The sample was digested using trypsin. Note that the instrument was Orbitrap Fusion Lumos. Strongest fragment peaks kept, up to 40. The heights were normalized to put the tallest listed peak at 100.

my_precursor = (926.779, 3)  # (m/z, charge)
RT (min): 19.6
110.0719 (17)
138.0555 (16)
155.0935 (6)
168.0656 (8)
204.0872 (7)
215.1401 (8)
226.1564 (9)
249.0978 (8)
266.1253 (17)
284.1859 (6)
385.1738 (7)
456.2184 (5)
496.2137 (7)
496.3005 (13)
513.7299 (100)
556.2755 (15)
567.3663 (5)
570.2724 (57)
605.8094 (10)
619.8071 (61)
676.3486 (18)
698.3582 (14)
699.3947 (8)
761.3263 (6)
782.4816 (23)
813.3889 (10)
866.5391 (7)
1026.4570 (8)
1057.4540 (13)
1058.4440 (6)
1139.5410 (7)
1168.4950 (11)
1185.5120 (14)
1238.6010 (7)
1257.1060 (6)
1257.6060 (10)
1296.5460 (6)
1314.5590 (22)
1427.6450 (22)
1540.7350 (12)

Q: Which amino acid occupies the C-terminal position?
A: A = alanine.

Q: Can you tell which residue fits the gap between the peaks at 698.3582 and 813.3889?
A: Delta = 115.0307; match: aspartate (D) (residue mass 115.0269).

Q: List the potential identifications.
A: HQHGSHGGLDIVIIEQEDDSDRHLA
Certainty: near certain

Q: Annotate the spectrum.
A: 513.7299 = b10^2, 619.8071 = b12^2, 570.2724 = b11^2, 1314.5590 = y11, 1427.6450 = y12, 676.3486 = b13^2, 266.1253 = b2, 110.0719 = imm H, 1185.5120 = y10, 698.3582 = y6, 496.3005 = y4, 1057.4540 = y9, 1540.7350 = y13, 1168.4950 = y10-NH3, 813.3889 = y7, 1257.6060 = y23^2 13C, 249.0978 = b2-NH3, 1026.4570 = b10, 1238.6010 = b12, 385.1738 = b3-H2O, 1139.5410 = b11, 1257.1060 = y23^2, 1296.5460 = y11-H2O, 456.2184 = b9^2